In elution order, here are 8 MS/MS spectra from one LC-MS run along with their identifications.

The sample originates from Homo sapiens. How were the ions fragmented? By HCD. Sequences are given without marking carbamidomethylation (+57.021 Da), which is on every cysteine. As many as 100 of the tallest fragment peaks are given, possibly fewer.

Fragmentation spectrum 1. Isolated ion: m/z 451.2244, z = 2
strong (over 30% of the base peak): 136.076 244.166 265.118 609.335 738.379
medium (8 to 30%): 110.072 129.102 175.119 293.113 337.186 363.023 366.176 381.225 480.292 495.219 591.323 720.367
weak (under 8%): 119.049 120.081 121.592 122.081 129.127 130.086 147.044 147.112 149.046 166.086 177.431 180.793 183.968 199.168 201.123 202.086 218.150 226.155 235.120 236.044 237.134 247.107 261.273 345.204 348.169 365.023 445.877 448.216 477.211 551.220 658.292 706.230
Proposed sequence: YEEVHPK
Estimated confidence: high, 99%
Fragment annotation: immonium H = 110.072, y1-H2O = 129.102, y1-NH3 = 130.086, immonium Y = 136.076, y1 = 147.112, y2-H2O = 226.155, HP internal = 235.120, VH internal = 237.134, y2 = 244.166, a2 = 265.118, b2 = 293.113, EVH-H2O internal = 348.169, EVH internal = 366.176, y3 = 381.225, y4 = 480.292, EEVH internal = 495.219, y5-H2O = 591.323, y5 = 609.335, y6-H2O = 720.367, y6 = 738.379

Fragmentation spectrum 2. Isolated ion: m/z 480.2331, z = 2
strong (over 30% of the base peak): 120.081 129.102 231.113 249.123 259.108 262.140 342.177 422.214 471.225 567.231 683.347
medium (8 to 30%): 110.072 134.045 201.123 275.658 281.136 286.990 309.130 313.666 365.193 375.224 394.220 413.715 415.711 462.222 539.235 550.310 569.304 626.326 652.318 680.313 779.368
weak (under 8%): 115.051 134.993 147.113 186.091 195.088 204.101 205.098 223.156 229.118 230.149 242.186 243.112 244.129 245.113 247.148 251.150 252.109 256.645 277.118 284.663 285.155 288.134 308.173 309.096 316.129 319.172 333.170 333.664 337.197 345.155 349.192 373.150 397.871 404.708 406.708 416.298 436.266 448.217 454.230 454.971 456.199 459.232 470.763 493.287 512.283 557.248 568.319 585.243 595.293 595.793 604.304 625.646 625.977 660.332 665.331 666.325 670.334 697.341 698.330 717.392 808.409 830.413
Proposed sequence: EFGGGHIKD
Estimated confidence: high, 99%
Fragment annotation: immonium H = 110.072, GG internal = 115.051, immonium F = 120.081, y1 = 134.045, GH internal = 195.088, FG internal = 205.098, HI-CO internal = 223.156, IK internal = 242.186, y2-H2O = 244.129, y2-NH3 = 245.113, a2 = 249.123, HI internal = 251.150, GGH internal = 252.109, y4++ = 256.645, b2-H2O = 259.108, y2 = 262.140, b2 = 277.118, y5++ = 285.155, GHI internal = 308.173, GGGH internal = 309.130, y6++ = 313.666, b3-H2O = 316.129, y7-H2O++ = 333.170, y7-NH3++ = 333.664, y7++ = 342.177, GGHI internal = 365.193, b4-H2O = 373.150, y3 = 375.224, b8-H2O++ = 404.708, y8-H2O++ = 406.708, b8++ = 413.715, y8++ = 415.711, GHIK internal = 436.266, prec-H2O++ = 471.225, y4 = 512.283, a6 = 557.248, b6-H2O = 567.231, y5 = 569.304, b6 = 585.243, y6 = 626.326, y7-H2O = 665.331, y7-NH3 = 666.325, a7 = 670.334, b7-H2O = 680.313, y7 = 683.347, b7 = 698.330, b8-H2O = 808.409, y8 = 830.413

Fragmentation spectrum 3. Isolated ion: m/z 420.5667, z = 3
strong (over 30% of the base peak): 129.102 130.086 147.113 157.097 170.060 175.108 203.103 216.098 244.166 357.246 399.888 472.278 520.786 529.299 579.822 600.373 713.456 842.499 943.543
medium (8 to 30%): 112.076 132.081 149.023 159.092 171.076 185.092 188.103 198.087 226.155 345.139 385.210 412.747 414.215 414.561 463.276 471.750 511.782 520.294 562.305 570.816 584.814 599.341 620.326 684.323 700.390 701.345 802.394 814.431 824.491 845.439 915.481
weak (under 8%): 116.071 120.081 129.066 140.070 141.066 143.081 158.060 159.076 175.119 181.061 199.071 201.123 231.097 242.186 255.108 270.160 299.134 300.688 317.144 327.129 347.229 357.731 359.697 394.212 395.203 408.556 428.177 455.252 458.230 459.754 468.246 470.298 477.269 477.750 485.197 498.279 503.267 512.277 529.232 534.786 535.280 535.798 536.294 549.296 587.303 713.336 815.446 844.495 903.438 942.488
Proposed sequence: TTNTELKDLPK
Estimated confidence: high, 99%
Fragment annotation: y1-H2O = 129.102, y1-NH3 = 130.086, y1 = 147.113, a2 = 175.108, b2-H2O = 185.092, TN-CO internal = 188.103, TN-H2O internal = 198.087, b2 = 203.103, TN internal = 216.098, y2-H2O = 226.155, TE internal = 231.097, LK internal = 242.186, y2 = 244.166, b3-H2O = 299.134, y5++ = 300.688, b3 = 317.144, NTE-H2O internal = 327.129, NTE internal = 345.139, y3 = 357.246, y7-H2O++ = 412.747, prec-H2O+++ = 414.561, y4-NH3 = 455.252, y8-H2O++ = 463.276, LKDL internal = 470.298, y4 = 472.278, y9-H2O++ = 520.294, y9-NH3++ = 520.786, y9++ = 529.299, y10-H2O++ = 570.816, y10++ = 579.822, y5 = 600.373, y6 = 713.456, y7-H2O = 824.491, y7 = 842.499, b8 = 903.438, y8 = 943.543

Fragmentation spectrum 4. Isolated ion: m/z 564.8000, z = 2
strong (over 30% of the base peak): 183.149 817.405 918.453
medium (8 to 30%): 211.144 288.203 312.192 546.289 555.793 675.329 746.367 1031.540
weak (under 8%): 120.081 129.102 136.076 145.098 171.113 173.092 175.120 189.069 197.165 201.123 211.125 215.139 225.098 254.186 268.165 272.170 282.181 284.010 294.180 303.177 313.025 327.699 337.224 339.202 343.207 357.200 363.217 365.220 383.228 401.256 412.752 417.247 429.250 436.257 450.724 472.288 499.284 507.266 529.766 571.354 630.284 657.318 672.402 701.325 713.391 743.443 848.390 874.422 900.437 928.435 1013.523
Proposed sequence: PLTAAEEELR
Estimated confidence: high, 99%
Fragment annotation: TA-CO internal = 145.098, TA internal = 173.092, y1 = 175.120, a2 = 183.149, b2 = 211.144, LT internal = 215.139, y2 = 288.203, b3-H2O = 294.180, b3 = 312.192, b4-H2O = 365.220, b4 = 383.228, y3 = 417.247, b5-H2O = 436.257, y8-H2O++ = 450.724, y9-H2O++ = 507.266, y4 = 546.289, prec-H2O++ = 555.793, y5-H2O = 657.318, y5 = 675.329, y6 = 746.367, y7 = 817.405, y8-H2O = 900.437, y8 = 918.453, y9-H2O = 1013.523, y9 = 1031.540

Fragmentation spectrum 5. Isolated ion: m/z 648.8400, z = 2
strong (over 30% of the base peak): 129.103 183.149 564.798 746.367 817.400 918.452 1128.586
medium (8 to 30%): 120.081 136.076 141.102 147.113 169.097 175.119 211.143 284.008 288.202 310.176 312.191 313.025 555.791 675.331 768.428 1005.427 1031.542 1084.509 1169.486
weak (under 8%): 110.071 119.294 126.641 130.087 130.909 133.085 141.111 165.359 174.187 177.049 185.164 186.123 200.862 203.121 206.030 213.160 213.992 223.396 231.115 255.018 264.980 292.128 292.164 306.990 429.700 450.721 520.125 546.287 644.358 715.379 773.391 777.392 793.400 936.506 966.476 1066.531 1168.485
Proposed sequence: PAPLTAAEEELR
Estimated confidence: fairly high, 90%
Fragment annotation: a2 = 141.102, b2 = 169.097, y1 = 175.119, PL-CO internal = 183.149, PL internal = 211.143, y2 = 288.202, PLT internal = 312.191, y8-H2O++ = 450.721, y4 = 546.287, y10-H2O++ = 555.791, y10++ = 564.798, y5 = 675.331, y6 = 746.367, y7 = 817.400, y8 = 918.452, y9 = 1031.542, y10 = 1128.586

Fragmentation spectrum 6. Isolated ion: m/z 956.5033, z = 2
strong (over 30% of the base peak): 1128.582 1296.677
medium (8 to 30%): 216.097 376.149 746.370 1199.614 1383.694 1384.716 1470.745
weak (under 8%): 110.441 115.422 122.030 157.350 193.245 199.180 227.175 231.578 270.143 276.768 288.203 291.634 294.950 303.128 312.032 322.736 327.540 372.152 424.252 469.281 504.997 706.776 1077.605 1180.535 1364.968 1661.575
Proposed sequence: LLSQSSPAPLTAAEEELR
Estimated confidence: fairly high, 90%
Fragment annotation: a2 = 199.180, SQ internal = 216.097, b2 = 227.175, y2 = 288.203, SQS internal = 303.128, b4-H2O = 424.252, y6 = 746.370, b11-H2O = 1077.605, y10 = 1128.582, y11 = 1199.614, y12 = 1296.677, y13 = 1383.694, y14 = 1470.745

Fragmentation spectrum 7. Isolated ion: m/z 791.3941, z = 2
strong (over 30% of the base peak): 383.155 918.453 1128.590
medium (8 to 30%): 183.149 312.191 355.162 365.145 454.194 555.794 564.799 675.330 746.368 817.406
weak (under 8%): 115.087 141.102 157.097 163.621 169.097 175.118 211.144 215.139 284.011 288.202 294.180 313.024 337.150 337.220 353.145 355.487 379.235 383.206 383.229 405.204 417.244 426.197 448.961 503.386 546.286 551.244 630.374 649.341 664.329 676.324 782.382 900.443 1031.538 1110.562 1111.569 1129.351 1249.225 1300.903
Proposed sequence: [-17.0265]-QSSPAPLTAAEEELR
Estimated confidence: high, 99%
Fragment annotation: PA-CO internal = 141.102, PA internal = 169.097, y1 = 175.118, PL-CO internal = 183.149, PL internal = 211.144, LT internal = 215.139, y2 = 288.202, PLT-H2O internal = 294.180, PLT internal = 312.191, a4 = 355.162, b4-H2O = 365.145, PAPL internal = 379.235, b4 = 383.155, APLT internal = 383.229, y3 = 417.244, a5 = 426.197, b5 = 454.194, y4 = 546.286, b6 = 551.244, y10-H2O++ = 555.794, y10++ = 564.799, b7 = 664.329, y5 = 675.330, y6 = 746.368, prec-H2O++ = 782.382, y7 = 817.406, y8-H2O = 900.443, y8 = 918.453, y9 = 1031.538, y10-H2O = 1110.562, y10-NH3 = 1111.569, y10 = 1128.590

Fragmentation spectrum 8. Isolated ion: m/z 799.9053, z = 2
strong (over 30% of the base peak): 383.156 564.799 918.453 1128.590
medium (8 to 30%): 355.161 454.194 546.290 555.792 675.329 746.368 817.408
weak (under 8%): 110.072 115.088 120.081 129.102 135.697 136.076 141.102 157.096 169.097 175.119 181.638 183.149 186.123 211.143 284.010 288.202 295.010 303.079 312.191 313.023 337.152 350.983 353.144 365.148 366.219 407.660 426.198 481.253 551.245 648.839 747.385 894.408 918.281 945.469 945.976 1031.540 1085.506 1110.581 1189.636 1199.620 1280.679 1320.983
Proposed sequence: QSSPAPLTAAEEELR
Estimated confidence: high, 99%
Fragment annotation: PA-CO internal = 141.102, PA internal = 169.097, y1 = 175.119, PL-CO internal = 183.149, PL internal = 211.143, y2 = 288.202, PLT internal = 312.191, b4-NH3 = 383.156, b5-NH3 = 454.194, y4 = 546.290, b6-NH3 = 551.245, y10-H2O++ = 555.792, y10++ = 564.799, y12++ = 648.839, y5 = 675.329, y6 = 746.368, y7 = 817.408, y8 = 918.453, y9 = 1031.540, y10-H2O = 1110.581, y10 = 1128.590, y11 = 1199.620